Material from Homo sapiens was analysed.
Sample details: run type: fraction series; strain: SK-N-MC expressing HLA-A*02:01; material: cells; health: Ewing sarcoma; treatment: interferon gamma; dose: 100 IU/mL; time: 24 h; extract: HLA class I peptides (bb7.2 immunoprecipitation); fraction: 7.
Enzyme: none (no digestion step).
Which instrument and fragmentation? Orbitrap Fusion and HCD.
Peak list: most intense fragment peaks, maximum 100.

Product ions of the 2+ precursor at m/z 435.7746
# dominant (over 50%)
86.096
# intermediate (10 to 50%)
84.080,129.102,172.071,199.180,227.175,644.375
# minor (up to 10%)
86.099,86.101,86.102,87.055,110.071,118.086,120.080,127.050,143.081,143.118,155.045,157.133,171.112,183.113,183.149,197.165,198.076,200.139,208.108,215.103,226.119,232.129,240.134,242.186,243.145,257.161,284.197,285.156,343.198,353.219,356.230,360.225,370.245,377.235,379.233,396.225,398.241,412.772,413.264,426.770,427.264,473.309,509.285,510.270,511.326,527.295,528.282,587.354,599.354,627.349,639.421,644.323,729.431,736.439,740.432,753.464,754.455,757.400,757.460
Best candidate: LLGNIKNV [99%]
Modifications: none
Calculated mass: 869.5335 Da
Share of listed intensity explained: 79%
Backbone bonds with an ion: 7 of 7
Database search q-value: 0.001
Source protein: Peptidyl-prolyl cis-trans isomerase FKBP3 (FKBP3, Q00688)
Protein positions: 43-50
Measured neutral mass: 869.535 Da
Interpreted peaks: 118.09 = y1, 232.13 = y2, 360.23 = y3, 473.31 = y4, 587.35 = y5, 644.38 = y6, 757.46 = y7, 379.23 = y7^2, 227.18 = b2, 284.20 = b3, 398.24 = b4, 511.33 = b5, 639.42 = b6, 753.46 = b7, 377.24 = b7^2, 215.10 = y2-NH3, 343.20 = y3-NH3, 627.35 = y6-NH3, 740.43 = y7-NH3, 736.44 = b7-NH3, 199.18 = a2, 370.25 = a4, 426.77 = p-H2O^2, 427.26 = p-NH3^2, 143.12 = int. LG-CO, 171.11 = int. LG, 172.07 = int. GN, 242.19 = int. IK, 243.15 = int. KN, 285.16 = int. LGN, 356.23 = int. NIK, 84.08 = Imm-K-NH3, 86.10 = Imm-L/I, 87.06 = Imm-N